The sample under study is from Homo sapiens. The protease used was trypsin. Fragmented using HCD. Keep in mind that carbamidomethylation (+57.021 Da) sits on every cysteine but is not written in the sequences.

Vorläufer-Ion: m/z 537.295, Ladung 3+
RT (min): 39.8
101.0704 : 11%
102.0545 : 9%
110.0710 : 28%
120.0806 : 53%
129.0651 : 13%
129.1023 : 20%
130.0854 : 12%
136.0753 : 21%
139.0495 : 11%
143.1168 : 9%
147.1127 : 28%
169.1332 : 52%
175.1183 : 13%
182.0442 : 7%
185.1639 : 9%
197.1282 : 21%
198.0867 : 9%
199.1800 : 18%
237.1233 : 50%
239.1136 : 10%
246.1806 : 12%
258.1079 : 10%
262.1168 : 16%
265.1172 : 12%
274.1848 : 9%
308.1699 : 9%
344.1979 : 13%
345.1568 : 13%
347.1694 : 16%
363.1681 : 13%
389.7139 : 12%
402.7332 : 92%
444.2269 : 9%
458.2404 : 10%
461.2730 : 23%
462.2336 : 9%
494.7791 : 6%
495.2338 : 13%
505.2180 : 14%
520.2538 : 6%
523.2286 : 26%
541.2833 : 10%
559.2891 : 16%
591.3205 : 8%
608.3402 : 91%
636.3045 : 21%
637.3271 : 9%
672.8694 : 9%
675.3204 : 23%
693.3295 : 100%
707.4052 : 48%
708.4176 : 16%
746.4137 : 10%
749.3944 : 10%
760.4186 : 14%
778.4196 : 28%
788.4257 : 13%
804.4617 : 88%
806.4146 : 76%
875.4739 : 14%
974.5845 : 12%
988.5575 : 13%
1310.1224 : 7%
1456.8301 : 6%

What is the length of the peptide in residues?
It contains 15 residues.

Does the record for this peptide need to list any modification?
Yes. Present: acetylation on the N-terminus.

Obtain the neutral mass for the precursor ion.
1608.863 Da, the result of (m/z minus 1.00728) times 3.

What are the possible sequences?
1. [Acetyl]-GGQTHLGLPVFNTVK: 0.99

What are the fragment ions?
101.07: imm. Q
110.07: imm. H
120.08: imm. F
129.07: a2
129.10: y1-H2O
130.09: y1-NH3
139.05: b2-H2O
147.11: y1
169.13: internal PV-CO
197.13: internal PV
239.11: internal TH
246.18: y2
262.12: b5 2+
308.17: internal HLG
344.20: internal PVF
345.16: internal FNT-H2O
347.17: b7 2+
363.17: internal FNT
402.73: y7 2+
458.24: internal PVFN
461.27: y4
462.23: internal VFNT
495.23: a5
505.22: b5-H2O
523.23: b5
559.29: internal PVFNT
591.32: y5-NH3
608.34: y5
636.30: b6
675.32: b7-H2O
693.33: b7
707.41: y6
778.42: a8
804.46: y7
806.41: b8

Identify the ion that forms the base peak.
The ion b7 accounts for m/z 693.3295: the first 7 residues (GGQTHLG), charge 1+.

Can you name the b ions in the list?
b5, b6, b7 and b8.